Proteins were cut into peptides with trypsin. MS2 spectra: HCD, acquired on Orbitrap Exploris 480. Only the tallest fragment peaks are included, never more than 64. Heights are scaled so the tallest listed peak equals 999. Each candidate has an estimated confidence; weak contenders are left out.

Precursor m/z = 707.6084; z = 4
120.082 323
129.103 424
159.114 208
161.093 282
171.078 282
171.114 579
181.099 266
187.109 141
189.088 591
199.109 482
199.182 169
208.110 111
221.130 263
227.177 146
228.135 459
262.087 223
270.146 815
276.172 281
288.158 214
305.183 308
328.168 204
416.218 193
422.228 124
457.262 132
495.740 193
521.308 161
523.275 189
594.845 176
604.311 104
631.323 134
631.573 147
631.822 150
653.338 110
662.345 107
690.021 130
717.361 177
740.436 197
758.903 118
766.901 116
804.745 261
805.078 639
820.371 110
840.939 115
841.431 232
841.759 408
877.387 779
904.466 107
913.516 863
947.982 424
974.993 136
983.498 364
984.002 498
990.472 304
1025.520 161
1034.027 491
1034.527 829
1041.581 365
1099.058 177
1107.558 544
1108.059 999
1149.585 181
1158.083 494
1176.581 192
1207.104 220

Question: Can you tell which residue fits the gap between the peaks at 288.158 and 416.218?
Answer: The separation is 128.060, consistent with glutamine (Q) at residue mass 128.059.

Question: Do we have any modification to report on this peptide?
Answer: Modifications to report: none.

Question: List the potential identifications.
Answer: TSVQPTFTASQYRALSVLGCGHTSSTK
Probability correct: 99%

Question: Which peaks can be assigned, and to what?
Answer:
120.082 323 F immonium
129.103 424 y1-H2O
159.114 208 int(SV-CO)
161.093 282 a2
171.078 282 b2-H2O
171.114 579 int(LG)
181.099 266 int(PT-H2O)
187.109 141 int(SV)
189.088 591 b2
199.109 482 int(PT)
199.182 169 none
208.110 111 none
221.130 263 none
227.177 146 none
228.135 459 int(VQ)
262.087 223 none
270.146 815 b3-H2O
276.172 281 none
288.158 214 b3
305.183 308 none
328.168 204 none
416.218 193 b4
422.228 124 y4
457.262 132 none
495.740 193 y10 2+
521.308 161 none
523.275 189 y5
594.845 176 none
604.311 104 none
631.323 134 none
631.573 147 none
631.822 150 none
653.338 110 none
662.345 107 none
690.021 130 none
717.361 177 y7
740.436 197 none
758.903 118 y15 2+
766.901 116 none
804.745 261 y23 3+
805.078 639 y23 3+ iso1
820.371 110 y8
840.939 115 none
841.431 232 none
841.759 408 none
877.387 779 y9
904.466 107 y17 2+
913.516 863 none
947.982 424 y18 2+
974.993 136 y19-NH3 2+
983.498 364 y19 2+
984.002 498 y19 2+ iso1
990.472 304 y10
1025.520 161 y20-NH3 2+
1034.027 491 y20 2+
1034.527 829 y20 2+ iso1
1041.581 365 none
1099.058 177 y21-NH3 2+
1107.558 544 y21 2+
1108.059 999 y21 2+ iso1
1149.585 181 y22-NH3 2+
1158.083 494 y22 2+
1176.581 192 y12
1207.104 220 none